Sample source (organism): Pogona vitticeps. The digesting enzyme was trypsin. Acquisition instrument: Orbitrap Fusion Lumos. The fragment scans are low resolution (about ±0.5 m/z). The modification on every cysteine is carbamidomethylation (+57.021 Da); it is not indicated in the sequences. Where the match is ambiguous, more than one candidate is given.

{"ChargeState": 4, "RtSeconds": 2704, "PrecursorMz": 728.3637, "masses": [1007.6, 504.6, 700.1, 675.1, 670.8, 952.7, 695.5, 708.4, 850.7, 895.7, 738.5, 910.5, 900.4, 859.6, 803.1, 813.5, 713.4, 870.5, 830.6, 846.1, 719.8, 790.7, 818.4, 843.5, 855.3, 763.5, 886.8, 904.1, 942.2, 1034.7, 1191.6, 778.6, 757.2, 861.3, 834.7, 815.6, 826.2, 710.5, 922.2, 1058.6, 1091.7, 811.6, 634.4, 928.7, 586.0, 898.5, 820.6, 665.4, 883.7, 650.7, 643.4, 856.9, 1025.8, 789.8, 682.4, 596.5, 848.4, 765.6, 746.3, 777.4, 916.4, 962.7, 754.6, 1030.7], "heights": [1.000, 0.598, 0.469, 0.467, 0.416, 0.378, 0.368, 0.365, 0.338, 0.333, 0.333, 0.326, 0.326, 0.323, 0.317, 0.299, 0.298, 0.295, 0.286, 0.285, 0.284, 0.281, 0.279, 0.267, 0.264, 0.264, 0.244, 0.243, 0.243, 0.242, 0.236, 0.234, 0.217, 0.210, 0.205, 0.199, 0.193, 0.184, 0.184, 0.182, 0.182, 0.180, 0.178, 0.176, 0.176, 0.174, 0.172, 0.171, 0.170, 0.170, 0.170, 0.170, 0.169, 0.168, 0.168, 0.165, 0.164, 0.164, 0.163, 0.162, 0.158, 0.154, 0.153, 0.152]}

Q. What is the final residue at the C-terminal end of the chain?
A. Lysine (K)

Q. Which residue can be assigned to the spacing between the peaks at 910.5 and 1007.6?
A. The gap comes to 97.1. The residue that fits is proline (P), residue mass 97.1.

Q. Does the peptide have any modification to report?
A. No, none to report.

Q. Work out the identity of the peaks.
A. {"y9++ or b13+++": 504.6, "y10++": 586.0, "y7-H2O+ or b20+++": 777.4, "b7+": 843.5, "y8+": 910.5, "b16++": 952.7, "y9+": 1007.6, "y18++": 1034.7, "b18++ or a9+": 1058.6}

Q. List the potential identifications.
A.
* DVKNCIIWGNHSSTQYPDVNHAKVK	0.99

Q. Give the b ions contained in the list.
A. b7 and b16.

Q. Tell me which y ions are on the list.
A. y8, y9, y10 and y18.

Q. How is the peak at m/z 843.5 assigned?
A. m/z 843.5 is due to b7+, that is, the first 7 residues (DVKNCII), charge 1+.